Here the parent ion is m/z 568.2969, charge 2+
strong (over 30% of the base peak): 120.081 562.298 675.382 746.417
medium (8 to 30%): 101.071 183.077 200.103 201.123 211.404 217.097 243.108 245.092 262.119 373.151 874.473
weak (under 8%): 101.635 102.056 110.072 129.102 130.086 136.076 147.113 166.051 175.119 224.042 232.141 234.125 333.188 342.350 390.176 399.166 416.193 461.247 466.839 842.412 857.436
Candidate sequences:
#1 FNQALTQTGR (secure)
Elemental formula: C48H78N16O16
Explained intensity: 76%
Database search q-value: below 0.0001
Taxon: Bacillus subtilis
Ion assignments:
imm F	120.081
y6	675.382
y7	746.417
y5	562.298
b2	262.119
internal QA	200.103
imm Q	101.071
y8	874.473
b3-NH3	373.151
internal NQ	243.108
b2-NH3	245.092
b3	390.176
y1	175.119
a2	234.125
y3	333.188
y4	461.247
y2	232.141

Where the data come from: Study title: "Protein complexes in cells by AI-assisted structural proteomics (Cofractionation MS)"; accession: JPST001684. Sample organism: Bacillus subtilis subsp. subtilis str. 168. Sample details: strain: 168. The protease here was trypsin. Instrument of acquisition: Q Exactive.